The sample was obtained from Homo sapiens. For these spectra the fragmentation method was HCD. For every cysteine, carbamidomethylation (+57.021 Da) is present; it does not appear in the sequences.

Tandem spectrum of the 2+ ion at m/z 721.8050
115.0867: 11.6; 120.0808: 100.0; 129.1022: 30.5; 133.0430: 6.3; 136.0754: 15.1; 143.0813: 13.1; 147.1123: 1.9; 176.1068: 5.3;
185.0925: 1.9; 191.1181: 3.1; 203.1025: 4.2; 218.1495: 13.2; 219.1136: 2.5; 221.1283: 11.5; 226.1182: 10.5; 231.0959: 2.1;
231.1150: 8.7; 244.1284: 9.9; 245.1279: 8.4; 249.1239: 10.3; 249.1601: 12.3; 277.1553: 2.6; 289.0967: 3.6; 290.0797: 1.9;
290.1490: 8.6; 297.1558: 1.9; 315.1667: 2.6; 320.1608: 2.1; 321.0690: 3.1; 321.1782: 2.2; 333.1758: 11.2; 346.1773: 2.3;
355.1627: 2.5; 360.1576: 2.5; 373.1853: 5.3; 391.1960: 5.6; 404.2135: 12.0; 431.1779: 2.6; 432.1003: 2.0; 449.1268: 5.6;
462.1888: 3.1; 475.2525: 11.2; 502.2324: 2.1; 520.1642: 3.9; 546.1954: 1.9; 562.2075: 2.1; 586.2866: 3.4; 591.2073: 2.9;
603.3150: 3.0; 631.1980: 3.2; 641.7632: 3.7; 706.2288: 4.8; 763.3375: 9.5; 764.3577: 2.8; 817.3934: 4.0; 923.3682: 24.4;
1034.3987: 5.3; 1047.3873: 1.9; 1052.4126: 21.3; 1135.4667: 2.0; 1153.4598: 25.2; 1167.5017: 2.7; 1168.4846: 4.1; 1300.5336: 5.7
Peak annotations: 120.0808 (Imm-F); 1153.4598 (y(10)+); 923.3682 (y(8)+); 1052.4126 (y(9)+); 218.1495 (y(2)+); 143.0813 (b(2)+); 404.2135 (y(4)+); 115.0867 (a(2)+); 221.1283 (internal FT-CO); 333.1758 (y(3)+); 475.2525 (y(5)+); 249.1239 (internal FT); 244.1284 (internal DK); 763.3375 (y(7)+); 290.1490 (b(3)+); 133.0430 (Imm-C(cam)); 1300.5336 (y(11)+); 391.1960 (b(4)+); 449.1268 (internal CCQ); 1034.3987 (y(9)-H2O+); 373.1853 (b(4)-H2O+); 203.1025 (internal TE-CO); 520.1642 (internal CCQA); 641.7632 (y(11)-H2O++); 289.0967 (internal CQ); 586.2866 (y(6)-NH3+); 462.1888 (y(8)++); 191.1181 (internal AF-CO); 321.0690 (internal CC); 603.3150 (y(6)+); 315.1667 (y(3)-H2O+); 219.1136 (internal AF); 231.0959 (internal TE); 502.2324 (b(5)-H2O+); 320.1608 (internal AFT); 290.0797 (internal EC)
Possible peptides:
* AAFTECCQAADKA: 0.99
Chemical formula: C58H91N17O22S2
Calculated mass: 1441.5966 Da
Precursor error: -0.8 ppm
Matched intensity: 72%
Source protein: Albumin (ALB, P02768)
Residues: 187-199
Protein's organism: Homo sapiens